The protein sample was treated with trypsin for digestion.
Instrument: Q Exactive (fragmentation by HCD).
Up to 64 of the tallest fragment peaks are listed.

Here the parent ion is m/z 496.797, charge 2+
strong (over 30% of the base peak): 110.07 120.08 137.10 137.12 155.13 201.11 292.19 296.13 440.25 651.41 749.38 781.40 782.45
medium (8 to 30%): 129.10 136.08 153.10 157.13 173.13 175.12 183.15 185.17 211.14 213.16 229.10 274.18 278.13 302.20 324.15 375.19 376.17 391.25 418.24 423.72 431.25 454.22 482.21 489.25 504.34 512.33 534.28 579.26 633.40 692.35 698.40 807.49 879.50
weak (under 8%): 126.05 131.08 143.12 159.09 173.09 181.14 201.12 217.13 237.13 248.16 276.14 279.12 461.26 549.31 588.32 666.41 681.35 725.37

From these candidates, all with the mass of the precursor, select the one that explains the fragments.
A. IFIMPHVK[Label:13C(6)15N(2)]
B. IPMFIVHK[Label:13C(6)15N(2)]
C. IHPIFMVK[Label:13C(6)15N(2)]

Option: B; peptide: IPMFIVHK[Label:13C(6)15N(2)].

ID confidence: high
Peaks accounted for:
imm. H 110.07
imm. F 120.08
y1-H2O 137.12
y1 155.13
a2 183.15
int IV-CO 185.17
int PM-CO 201.11
b2 211.14
int IV 213.16
int PM 229.10
int VH 237.13
y2-H2O 274.18
int MF 279.12
y2 292.19
int PMF 376.17
y3 391.25
y7^2 440.25
a4 461.26
b4 489.25
y4 504.34
int PMFIV 588.32
y5 651.41
y6 782.45
y7 879.50